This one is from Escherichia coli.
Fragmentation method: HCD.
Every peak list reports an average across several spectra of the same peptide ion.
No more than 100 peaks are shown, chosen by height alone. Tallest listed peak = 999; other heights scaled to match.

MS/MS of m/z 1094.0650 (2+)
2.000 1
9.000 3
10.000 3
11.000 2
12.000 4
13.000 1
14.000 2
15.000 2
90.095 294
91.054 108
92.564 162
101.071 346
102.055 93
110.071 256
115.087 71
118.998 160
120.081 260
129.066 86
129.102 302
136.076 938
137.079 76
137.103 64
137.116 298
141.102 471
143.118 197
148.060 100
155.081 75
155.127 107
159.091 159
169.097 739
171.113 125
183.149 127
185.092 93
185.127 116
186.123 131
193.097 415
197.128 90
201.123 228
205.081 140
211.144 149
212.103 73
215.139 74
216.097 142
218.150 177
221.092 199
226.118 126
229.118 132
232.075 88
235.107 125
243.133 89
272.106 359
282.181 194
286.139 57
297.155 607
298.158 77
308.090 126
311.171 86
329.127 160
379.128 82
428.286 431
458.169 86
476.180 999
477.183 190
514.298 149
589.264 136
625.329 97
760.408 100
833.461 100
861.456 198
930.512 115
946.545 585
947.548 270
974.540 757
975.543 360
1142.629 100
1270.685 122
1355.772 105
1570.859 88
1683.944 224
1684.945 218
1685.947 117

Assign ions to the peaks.
y(1)+ = 148.060 | y(2)+ = 205.081 | y(3)+ = 308.090 | y(4)+ = 379.128 | y(5)+ = 476.180 | y(6)+ = 589.264 | b(7)+ = 760.408 | b(8)+ = 861.456 | b(9)+ = 974.540 | b(11)+ = 1142.629 | b(12)+ = 1270.685 | y(5)-H2O+ = 458.169 | a(8)+ = 833.461 | a(9)+ = 946.545 | int(ACG) = 232.075 | int(PAC) = 272.106 | int(LPA) = 282.181 | int(PAQ) = 297.155 | int(PACG) = 329.127 | int(PAQLSQ) = 625.329 | imm Q = 101.071 | imm E = 102.055 | imm Y = 136.076 | imm Y 13C = 137.079 | int(PAQ) 13C = 298.158 | y(5)+ 13C = 477.183 | a(9)+ 13C = 947.548 | b(9)+ 13C = 975.543

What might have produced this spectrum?
- RAGLYAQTLPAQLSQLPACGE, 99%

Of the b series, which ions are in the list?
b7, b8, b9, b11 and b12.

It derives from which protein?
Ion-translocating oxidoreductase complex subunit G (rsxG, P77285), residues 186 to 206.

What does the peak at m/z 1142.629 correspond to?
The ion observed at m/z 1142.629 is b(11)+. It represents the first 11 residues (RAGLYAQTLPA), charge 1+.

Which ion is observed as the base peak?
The annotation at m/z 476.180 is y(5)+, which stands for the last 5 residues (PACGE), charge 1+.